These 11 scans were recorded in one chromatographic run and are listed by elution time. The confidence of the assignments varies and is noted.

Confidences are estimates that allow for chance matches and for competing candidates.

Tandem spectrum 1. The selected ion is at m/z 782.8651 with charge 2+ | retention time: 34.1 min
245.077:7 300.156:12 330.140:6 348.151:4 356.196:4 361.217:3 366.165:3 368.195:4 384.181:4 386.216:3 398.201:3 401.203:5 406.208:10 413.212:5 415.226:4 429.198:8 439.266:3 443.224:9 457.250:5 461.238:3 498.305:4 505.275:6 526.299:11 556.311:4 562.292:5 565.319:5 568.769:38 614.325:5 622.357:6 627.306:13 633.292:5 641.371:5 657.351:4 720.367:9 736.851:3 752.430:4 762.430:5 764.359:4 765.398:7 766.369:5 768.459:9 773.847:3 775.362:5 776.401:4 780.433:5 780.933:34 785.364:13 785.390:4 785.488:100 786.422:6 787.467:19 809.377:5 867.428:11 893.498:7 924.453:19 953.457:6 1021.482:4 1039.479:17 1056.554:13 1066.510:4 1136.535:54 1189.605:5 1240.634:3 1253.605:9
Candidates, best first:
#1 LADEPN[+0.9840]GFSANSSVR: 99%
Assigned peaks:
245.077 7 ?
300.156 12 b3
330.140 6 ?
348.151 4 ?
356.196 4 ?
361.217 3 y3
366.165 3 ?
368.195 4 ?
384.181 4 ?
386.216 3 ?
398.201 3 ?
401.203 5 a4
406.208 10 ?
413.212 5 ?
415.226 4 ?
429.198 8 b4
439.266 3 ?
443.224 9 ?
457.250 5 ?
461.238 3 ?
498.305 4 ?
505.275 6 ?
526.299 11 ?
556.311 4 ?
562.292 5 y5
565.319 5 ?
568.769 38 y11++
614.325 5 ?
622.357 6 ?
627.306 13 ?
633.292 5 y12++
641.371 5 ?
657.351 4 ?
720.367 9 y7
736.851 3 ?
752.430 4 ?
762.430 5 ?
764.359 4 ?
765.398 7 ?
766.369 5 ?
768.459 9 ?
773.847 3 ?
775.362 5 ?
776.401 4 ?
780.433 5 ?
780.933 34 ?
785.364 13 ?
785.390 4 ?
785.488 100 ?
786.422 6 ?
787.467 19 ?
809.377 5 ?
867.428 11 y8
893.498 7 ?
924.453 19 y9
953.457 6 ?
1021.482 4 y10-H2O
1039.479 17 y10
1056.554 13 ?
1066.510 4 ?
1136.535 54 y11
1189.605 5 ?
1240.634 3 ?
1253.605 9 ?

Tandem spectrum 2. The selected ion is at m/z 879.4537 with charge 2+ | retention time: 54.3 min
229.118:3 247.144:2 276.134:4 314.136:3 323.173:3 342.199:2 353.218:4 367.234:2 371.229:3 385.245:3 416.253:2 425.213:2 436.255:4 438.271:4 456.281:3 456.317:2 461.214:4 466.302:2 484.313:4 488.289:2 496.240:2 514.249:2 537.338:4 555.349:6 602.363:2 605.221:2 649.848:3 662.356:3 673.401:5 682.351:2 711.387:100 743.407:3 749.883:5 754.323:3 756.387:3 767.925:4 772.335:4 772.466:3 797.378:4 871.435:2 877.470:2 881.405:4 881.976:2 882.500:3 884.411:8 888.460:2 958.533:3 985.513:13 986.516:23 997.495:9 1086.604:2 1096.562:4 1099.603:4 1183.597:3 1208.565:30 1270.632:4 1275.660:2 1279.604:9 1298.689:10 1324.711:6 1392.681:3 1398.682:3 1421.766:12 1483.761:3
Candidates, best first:
#1 VFLGASSVLSN[+0.9840]GTVYSR: 90%
Assigned peaks:
229.118 3 ?
247.144 2 b2
276.134 4 ?
314.136 3 ?
323.173 3 ?
342.199 2 ?
353.218 4 ?
367.234 2 ?
371.229 3 ?
385.245 3 ?
416.253 2 ?
425.213 2 y3
436.255 4 ?
438.271 4 ?
456.281 3 ?
456.317 2 ?
461.214 4 ?
466.302 2 ?
484.313 4 ?
488.289 2 b5
496.240 2 ?
514.249 2 ?
537.338 4 ?
555.349 6 ?
602.363 2 ?
605.221 2 ?
649.848 3 ?
662.356 3 b7
673.401 5 ?
682.351 2 y6
711.387 100 ?
743.407 3 b8-H2O
749.883 5 ?
754.323 3 ?
756.387 3 y15++
767.925 4 ?
772.335 4 ?
772.466 3 ?
797.378 4 y7
871.435 2 ?
877.470 2 ?
881.405 4 ?
881.976 2 ?
882.500 3 ?
884.411 8 y8
888.460 2 ?
958.533 3 ?
985.513 13 ?
986.516 23 ?
997.495 9 y9
1086.604 2 ?
1096.562 4 y10
1099.603 4 ?
1183.597 3 y11
1208.565 30 ?
1270.632 4 y12
1275.660 2 ?
1279.604 9 ?
1298.689 10 ?
1324.711 6 ?
1392.681 3 ?
1398.682 3 y14
1421.766 12 ?
1483.761 3 ?

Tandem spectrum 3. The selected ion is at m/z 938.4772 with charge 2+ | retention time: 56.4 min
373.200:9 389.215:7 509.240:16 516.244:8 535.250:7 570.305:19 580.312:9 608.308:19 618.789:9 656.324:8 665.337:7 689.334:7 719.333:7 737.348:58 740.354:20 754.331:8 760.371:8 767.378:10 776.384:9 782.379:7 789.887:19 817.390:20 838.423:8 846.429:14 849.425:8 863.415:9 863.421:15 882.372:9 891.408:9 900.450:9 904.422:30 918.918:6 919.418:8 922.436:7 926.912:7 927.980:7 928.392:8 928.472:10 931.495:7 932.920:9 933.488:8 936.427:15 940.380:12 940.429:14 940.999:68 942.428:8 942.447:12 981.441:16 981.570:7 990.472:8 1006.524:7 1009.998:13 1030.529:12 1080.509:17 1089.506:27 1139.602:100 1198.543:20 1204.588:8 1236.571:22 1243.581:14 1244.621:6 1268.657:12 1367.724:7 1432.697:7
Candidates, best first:
#1 FVFDVEPPVGEATVGGQK: 90%
Assigned peaks:
373.200 9 ?
389.215 7 y4
509.240 16 b4
516.244 8 ?
535.250 7 ?
570.305 19 y12++
580.312 9 a5
608.308 19 b5
618.789 9 ?
656.324 8 ?
665.337 7 ?
689.334 7 ?
719.333 7 b6-H2O
737.348 58 b6
740.354 20 ?
754.331 8 ?
760.371 8 ?
767.378 10 ?
776.384 9 ?
782.379 7 ?
789.887 19 ?
817.390 20 ?
838.423 8 ?
846.429 14 y9
849.425 8 ?
863.415 9 ?
863.421 15 ?
882.372 9 ?
891.408 9 ?
900.450 9 ?
904.422 30 ?
918.918 6 ?
919.418 8 ?
922.436 7 ?
926.912 7 ?
927.980 7 ?
928.392 8 ?
928.472 10 y10-NH3
931.495 7 ?
932.920 9 ?
933.488 8 ?
936.427 15 ?
940.380 12 ?
940.429 14 ?
940.999 68 ?
942.428 8 ?
942.447 12 ?
981.441 16 ?
981.570 7 ?
990.472 8 ?
1006.524 7 ?
1009.998 13 ?
1030.529 12 b9
1080.509 17 ?
1089.506 27 ?
1139.602 100 y12
1198.543 20 ?
1204.588 8 ?
1236.571 22 ?
1243.581 14 ?
1244.621 6 ?
1268.657 12 y13
1367.724 7 y14
1432.697 7 ?

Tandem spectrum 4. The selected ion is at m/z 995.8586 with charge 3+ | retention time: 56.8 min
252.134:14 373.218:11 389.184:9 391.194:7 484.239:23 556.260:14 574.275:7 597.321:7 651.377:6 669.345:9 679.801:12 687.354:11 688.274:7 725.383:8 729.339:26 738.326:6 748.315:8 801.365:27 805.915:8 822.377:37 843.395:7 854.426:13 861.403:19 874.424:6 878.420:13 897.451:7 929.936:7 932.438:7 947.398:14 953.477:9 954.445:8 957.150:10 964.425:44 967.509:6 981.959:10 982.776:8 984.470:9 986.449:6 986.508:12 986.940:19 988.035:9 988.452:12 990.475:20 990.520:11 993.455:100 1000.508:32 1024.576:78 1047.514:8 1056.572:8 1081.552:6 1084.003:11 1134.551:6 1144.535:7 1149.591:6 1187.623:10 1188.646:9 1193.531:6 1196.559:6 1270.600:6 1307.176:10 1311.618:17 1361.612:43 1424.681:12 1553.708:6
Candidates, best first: no peptide assigned

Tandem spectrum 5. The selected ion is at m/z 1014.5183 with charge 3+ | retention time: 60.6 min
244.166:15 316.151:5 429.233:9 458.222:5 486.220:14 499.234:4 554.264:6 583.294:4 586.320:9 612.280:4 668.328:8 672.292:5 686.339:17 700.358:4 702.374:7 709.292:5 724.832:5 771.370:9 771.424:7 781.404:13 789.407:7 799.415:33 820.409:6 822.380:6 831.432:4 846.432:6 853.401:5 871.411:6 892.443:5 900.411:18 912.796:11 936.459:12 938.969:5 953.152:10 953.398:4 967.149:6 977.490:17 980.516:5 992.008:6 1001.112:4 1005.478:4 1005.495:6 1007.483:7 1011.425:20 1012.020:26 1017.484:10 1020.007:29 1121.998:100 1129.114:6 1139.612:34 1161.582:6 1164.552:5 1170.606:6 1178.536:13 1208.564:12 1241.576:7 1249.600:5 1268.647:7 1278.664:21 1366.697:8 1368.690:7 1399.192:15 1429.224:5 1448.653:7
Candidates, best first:
#1 IAN[+0.9840]GEPSDLIC[+57.0215]DRPISVLLTSSGTSGGVPK: 55%
#2 anything else: 45%
Assigned peaks:
244.166 15 y2
316.151 5 ?
429.233 9 ?
458.222 5 a5
486.220 14 b5
499.234 4 ?
554.264 6 ?
583.294 4 ?
586.320 9 ?
612.280 4 ?
668.328 8 ?
672.292 5 ?
686.339 17 ?
700.358 4 ?
702.374 7 y8
709.292 5 ?
724.832 5 ?
771.370 9 ?
771.424 7 ?
781.404 13 ?
789.407 7 y9
799.415 33 ?
820.409 6 ?
822.380 6 ?
831.432 4 ?
846.432 6 ?
853.401 5 ?
871.411 6 ?
892.443 5 ?
900.411 18 ?
912.796 11 ?
936.459 12 ?
938.969 5 ?
953.152 10 y28+++
953.398 4 ?
967.149 6 ?
977.490 17 y11
980.516 5 ?
992.008 6 ?
1001.112 4 ?
1005.478 4 ?
1005.495 6 ?
1007.483 7 ?
1011.425 20 ?
1012.020 26 ?
1017.484 10 ?
1020.007 29 ?
1121.998 100 ?
1129.114 6 y22++
1139.612 34 ?
1161.582 6 b22-H2O++
1164.552 5 ?
1170.606 6 b22++
1178.536 13 ?
1208.564 12 ?
1241.576 7 ?
1249.600 5 ?
1268.647 7 ?
1278.664 21 y25++
1366.697 8 ?
1368.690 7 ?
1399.192 15 ?
1429.224 5 y28++
1448.653 7 ?

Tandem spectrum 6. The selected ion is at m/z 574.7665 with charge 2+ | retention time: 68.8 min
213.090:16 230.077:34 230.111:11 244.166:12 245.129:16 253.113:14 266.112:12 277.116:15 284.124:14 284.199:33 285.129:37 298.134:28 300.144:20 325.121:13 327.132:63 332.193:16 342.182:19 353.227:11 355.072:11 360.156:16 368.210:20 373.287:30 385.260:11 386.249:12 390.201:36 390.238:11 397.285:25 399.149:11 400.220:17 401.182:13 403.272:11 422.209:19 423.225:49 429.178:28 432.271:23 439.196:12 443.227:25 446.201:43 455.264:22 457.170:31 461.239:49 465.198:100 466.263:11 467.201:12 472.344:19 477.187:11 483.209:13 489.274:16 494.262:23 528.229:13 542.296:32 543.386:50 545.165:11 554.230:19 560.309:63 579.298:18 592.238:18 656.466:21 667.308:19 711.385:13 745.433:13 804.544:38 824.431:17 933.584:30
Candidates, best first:
#1 DNPFPLPDAY: 40%
#2 anything else: 60%
Assigned peaks:
213.090 16 ?
230.077 34 b2
230.111 11 ?
244.166 12 ?
245.129 16 ?
253.113 14 ?
266.112 12 ?
277.116 15 ?
284.124 14 ?
284.199 33 ?
285.129 37 ?
298.134 28 ?
300.144 20 ?
325.121 13 ?
327.132 63 b3
332.193 16 ?
342.182 19 ?
353.227 11 ?
355.072 11 ?
360.156 16 ?
368.210 20 ?
373.287 30 ?
385.260 11 ?
386.249 12 ?
390.201 36 ?
390.238 11 ?
397.285 25 ?
399.149 11 ?
400.220 17 ?
401.182 13 ?
403.272 11 ?
422.209 19 ?
423.225 49 ?
429.178 28 ?
432.271 23 ?
439.196 12 ?
443.227 25 ?
446.201 43 ?
455.264 22 ?
457.170 31 b4-NH3
461.239 49 ?
465.198 100 y4
466.263 11 ?
467.201 12 ?
472.344 19 ?
477.187 11 ?
483.209 13 ?
489.274 16 ?
494.262 23 ?
528.229 13 ?
542.296 32 ?
543.386 50 ?
545.165 11 ?
554.230 19 b5-NH3
560.309 63 ?
579.298 18 ?
592.238 18 ?
656.466 21 ?
667.308 19 b6-NH3
711.385 13 ?
745.433 13 ?
804.544 38 ?
824.431 17 ?
933.584 30 ?

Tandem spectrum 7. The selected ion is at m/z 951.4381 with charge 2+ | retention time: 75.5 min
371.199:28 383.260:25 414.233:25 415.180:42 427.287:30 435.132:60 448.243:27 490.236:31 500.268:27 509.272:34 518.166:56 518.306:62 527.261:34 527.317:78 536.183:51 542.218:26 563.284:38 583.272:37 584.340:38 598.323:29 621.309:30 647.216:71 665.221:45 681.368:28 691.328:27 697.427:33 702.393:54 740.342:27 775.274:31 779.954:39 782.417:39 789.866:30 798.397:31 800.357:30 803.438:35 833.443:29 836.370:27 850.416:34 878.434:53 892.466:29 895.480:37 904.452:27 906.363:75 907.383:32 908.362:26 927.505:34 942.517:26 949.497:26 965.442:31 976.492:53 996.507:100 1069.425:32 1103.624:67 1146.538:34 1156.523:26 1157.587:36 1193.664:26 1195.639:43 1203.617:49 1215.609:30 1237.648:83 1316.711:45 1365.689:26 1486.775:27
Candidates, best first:
#1 C[+57.0215]YQ[-17.0265]TEQLYMLEEAIK: 40%
#2 anything else: 60%
Assigned peaks:
371.199 28 ?
383.260 25 ?
414.233 25 ?
415.180 42 ?
427.287 30 ?
435.132 60 b3
448.243 27 ?
490.236 31 ?
500.268 27 ?
509.272 34 ?
518.166 56 b4-H2O
518.306 62 ?
527.261 34 ?
527.317 78 ?
536.183 51 b4
542.218 26 ?
563.284 38 ?
583.272 37 ?
584.340 38 ?
598.323 29 ?
621.309 30 ?
647.216 71 b5-H2O
665.221 45 b5
681.368 28 ?
691.328 27 ?
697.427 33 ?
702.393 54 y6
740.342 27 ?
775.274 31 b6-H2O
779.954 39 ?
782.417 39 ?
789.866 30 ?
798.397 31 ?
800.357 30 ?
803.438 35 ?
833.443 29 y7
836.370 27 ?
850.416 34 ?
878.434 53 ?
892.466 29 ?
895.480 37 ?
904.452 27 ?
906.363 75 b7
907.383 32 ?
908.362 26 ?
927.505 34 ?
942.517 26 ?
949.497 26 ?
965.442 31 ?
976.492 53 ?
996.507 100 y8
1069.425 32 b8
1103.624 67 ?
1146.538 34 ?
1156.523 26 ?
1157.587 36 ?
1193.664 26 ?
1195.639 43 ?
1203.617 49 ?
1215.609 30 ?
1237.648 83 y10
1316.711 45 ?
1365.689 26 ?
1486.775 27 ?

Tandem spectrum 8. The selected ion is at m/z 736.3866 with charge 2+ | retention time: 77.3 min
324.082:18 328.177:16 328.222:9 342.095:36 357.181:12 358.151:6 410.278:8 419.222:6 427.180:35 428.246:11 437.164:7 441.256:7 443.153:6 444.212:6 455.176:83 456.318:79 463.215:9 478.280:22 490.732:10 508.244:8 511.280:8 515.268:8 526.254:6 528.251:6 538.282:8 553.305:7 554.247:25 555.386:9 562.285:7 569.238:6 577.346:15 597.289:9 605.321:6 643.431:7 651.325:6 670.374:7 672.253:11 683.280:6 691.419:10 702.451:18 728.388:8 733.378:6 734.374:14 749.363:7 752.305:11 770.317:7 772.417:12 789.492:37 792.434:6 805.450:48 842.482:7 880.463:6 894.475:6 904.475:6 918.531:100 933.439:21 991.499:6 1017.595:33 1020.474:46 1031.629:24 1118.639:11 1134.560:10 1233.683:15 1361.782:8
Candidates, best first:
#1 EN[-17.0265]DLVESFVPLVK: 70%
#2 anything else: 30%
Assigned peaks:
324.082 18 b3-H2O
328.177 16 ?
328.222 9 ?
342.095 36 b3
357.181 12 ?
358.151 6 ?
410.278 8 ?
419.222 6 ?
427.180 35 a4
428.246 11 ?
437.164 7 b4-H2O
441.256 7 ?
443.153 6 ?
444.212 6 ?
455.176 83 b4
456.318 79 y4
463.215 9 internal VESF
478.280 22 ?
490.732 10 ?
508.244 8 ?
511.280 8 ?
515.268 8 ?
526.254 6 a5
528.251 6 ?
538.282 8 ?
553.305 7 ?
554.247 25 b5
555.386 9 y5
562.285 7 ?
569.238 6 ?
577.346 15 ?
597.289 9 ?
605.321 6 ?
643.431 7 ?
651.325 6 ?
670.374 7 ?
672.253 11 ?
683.280 6 b6
691.419 10 ?
702.451 18 y6
728.388 8 ?
733.378 6 ?
734.374 14 ?
749.363 7 ?
752.305 11 b7-H2O
770.317 7 b7
772.417 12 ?
789.492 37 y7
792.434 6 ?
805.450 48 ?
842.482 7 ?
880.463 6 ?
894.475 6 ?
904.475 6 ?
918.531 100 y8
933.439 21 ?
991.499 6 ?
1017.595 33 y9
1020.474 46 ?
1031.629 24 ?
1118.639 11 ?
1134.560 10 ?
1233.683 15 ?
1361.782 8 ?

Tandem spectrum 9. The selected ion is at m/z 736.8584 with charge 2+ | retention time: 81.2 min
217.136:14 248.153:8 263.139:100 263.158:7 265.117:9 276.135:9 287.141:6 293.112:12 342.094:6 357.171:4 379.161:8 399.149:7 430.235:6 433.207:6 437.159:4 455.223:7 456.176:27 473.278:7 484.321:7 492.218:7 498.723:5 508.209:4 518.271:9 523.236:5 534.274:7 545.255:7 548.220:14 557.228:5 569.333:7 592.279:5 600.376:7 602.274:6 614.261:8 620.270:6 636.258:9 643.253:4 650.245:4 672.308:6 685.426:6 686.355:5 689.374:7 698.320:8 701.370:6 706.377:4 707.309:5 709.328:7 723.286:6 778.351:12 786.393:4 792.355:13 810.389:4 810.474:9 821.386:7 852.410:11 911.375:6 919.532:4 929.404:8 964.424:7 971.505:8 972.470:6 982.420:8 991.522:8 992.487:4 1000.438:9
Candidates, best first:
#1 YEYWSSLAPLPF: 70%
#2 anything else: 30%
Assigned peaks:
217.136 14 ?
248.153 8 ?
263.139 100 y2
263.158 7 ?
265.117 9 a2
276.135 9 ?
287.141 6 ?
293.112 12 b2
342.094 6 ?
357.171 4 ?
379.161 8 ?
399.149 7 ?
430.235 6 ?
433.207 6 ?
437.159 4 ?
455.223 7 ?
456.176 27 b3
473.278 7 y4
484.321 7 ?
492.218 7 ?
498.723 5 ?
508.209 4 ?
518.271 9 ?
523.236 5 ?
534.274 7 ?
545.255 7 ?
548.220 14 ?
557.228 5 ?
569.333 7 ?
592.279 5 ?
600.376 7 ?
602.274 6 ?
614.261 8 ?
620.270 6 ?
636.258 9 ?
643.253 4 ?
650.245 4 ?
672.308 6 ?
685.426 6 ?
686.355 5 ?
689.374 7 ?
698.320 8 ?
701.370 6 ?
706.377 4 ?
707.309 5 ?
709.328 7 ?
723.286 6 ?
778.351 12 ?
786.393 4 ?
792.355 13 ?
810.389 4 ?
810.474 9 ?
821.386 7 ?
852.410 11 ?
911.375 6 ?
919.532 4 ?
929.404 8 b7
964.424 7 ?
971.505 8 ?
972.470 6 ?
982.420 8 b8-H2O
991.522 8 ?
992.487 4 ?
1000.438 9 b8

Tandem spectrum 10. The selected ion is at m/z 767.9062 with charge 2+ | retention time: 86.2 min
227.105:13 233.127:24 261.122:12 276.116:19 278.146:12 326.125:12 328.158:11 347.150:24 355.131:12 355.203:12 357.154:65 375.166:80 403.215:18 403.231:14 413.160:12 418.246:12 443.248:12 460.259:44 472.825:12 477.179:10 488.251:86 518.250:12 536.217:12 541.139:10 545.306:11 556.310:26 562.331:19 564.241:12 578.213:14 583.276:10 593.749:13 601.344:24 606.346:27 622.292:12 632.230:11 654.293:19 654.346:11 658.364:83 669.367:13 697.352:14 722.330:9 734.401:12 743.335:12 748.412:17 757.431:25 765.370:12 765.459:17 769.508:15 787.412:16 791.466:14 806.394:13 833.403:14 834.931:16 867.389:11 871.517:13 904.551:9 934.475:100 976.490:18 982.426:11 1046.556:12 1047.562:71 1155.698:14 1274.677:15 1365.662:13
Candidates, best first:
#1 [+26.0157]-FSNLIFEPLWSR: 90%
Assigned peaks:
227.105 13 ?
233.127 24 a2
261.122 12 b2
276.116 19 ?
278.146 12 ?
326.125 12 ?
328.158 11 ?
347.150 24 ?
355.131 12 ?
355.203 12 ?
357.154 65 b3-H2O
375.166 80 b3
403.215 18 ?
403.231 14 ?
413.160 12 ?
418.246 12 ?
443.248 12 ?
460.259 44 ?
472.825 12 ?
477.179 10 ?
488.251 86 b4
518.250 12 ?
536.217 12 ?
541.139 10 ?
545.306 11 ?
556.310 26 ?
562.331 19 ?
564.241 12 ?
578.213 14 ?
583.276 10 ?
593.749 13 ?
601.344 24 b5
606.346 27 ?
622.292 12 ?
632.230 11 ?
654.293 19 ?
654.346 11 ?
658.364 83 y5
669.367 13 ?
697.352 14 ?
722.330 9 ?
734.401 12 ?
743.335 12 ?
748.412 17 b6
757.431 25 ?
765.370 12 ?
765.459 17 ?
769.508 15 ?
787.412 16 y6
791.466 14 ?
806.394 13 ?
833.403 14 ?
834.931 16 ?
867.389 11 ?
871.517 13 ?
904.551 9 ?
934.475 100 y7
976.490 18 ?
982.426 11 ?
1046.556 12 ?
1047.562 71 y8
1155.698 14 ?
1274.677 15 y10
1365.662 13 ?

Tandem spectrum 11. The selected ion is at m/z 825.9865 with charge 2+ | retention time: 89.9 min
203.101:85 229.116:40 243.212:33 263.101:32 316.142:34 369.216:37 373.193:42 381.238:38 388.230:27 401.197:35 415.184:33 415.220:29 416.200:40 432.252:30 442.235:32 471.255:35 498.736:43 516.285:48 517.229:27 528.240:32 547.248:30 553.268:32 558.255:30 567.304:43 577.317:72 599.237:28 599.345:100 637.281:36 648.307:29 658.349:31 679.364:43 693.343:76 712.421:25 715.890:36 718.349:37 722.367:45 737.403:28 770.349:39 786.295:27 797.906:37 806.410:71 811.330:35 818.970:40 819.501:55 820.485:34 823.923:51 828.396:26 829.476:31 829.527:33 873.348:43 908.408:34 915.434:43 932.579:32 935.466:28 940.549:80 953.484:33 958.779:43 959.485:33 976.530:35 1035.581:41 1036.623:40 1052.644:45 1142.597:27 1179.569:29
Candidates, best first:
#1 SEALLQLLALPVISPS: 25%
#2 anything else: 75%
Assigned peaks:
203.101 85 y2
229.116 40 ?
243.212 33 ?
263.101 32 ?
316.142 34 ?
369.216 37 ?
373.193 42 ?
381.238 38 ?
388.230 27 ?
401.197 35 b4
415.184 33 ?
415.220 29 ?
416.200 40 ?
432.252 30 ?
442.235 32 ?
471.255 35 ?
498.736 43 ?
516.285 48 ?
517.229 27 ?
528.240 32 ?
547.248 30 ?
553.268 32 ?
558.255 30 ?
567.304 43 ?
577.317 72 ?
599.237 28 ?
599.345 100 y6
637.281 36 ?
648.307 29 ?
658.349 31 ?
679.364 43 ?
693.343 76 ?
712.421 25 y7
715.890 36 ?
718.349 37 ?
722.367 45 ?
737.403 28 ?
770.349 39 ?
786.295 27 ?
797.906 37 ?
806.410 71 ?
811.330 35 ?
818.970 40 ?
819.501 55 ?
820.485 34 ?
823.923 51 ?
828.396 26 ?
829.476 31 ?
829.527 33 ?
873.348 43 ?
908.408 34 ?
915.434 43 ?
932.579 32 ?
935.466 28 ?
940.549 80 ?
953.484 33 ?
958.779 43 ?
959.485 33 ?
976.530 35 ?
1035.581 41 ?
1036.623 40 ?
1052.644 45 b10
1142.597 27 ?
1179.569 29 ?

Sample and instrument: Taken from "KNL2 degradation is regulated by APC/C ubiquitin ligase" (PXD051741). Organism(s): Arabidopsis thaliana. Conditions of this sample: extract: IgG bead affinity purification, in-gel tryptic digest. Digest: trypsin. Which instrument? maXis.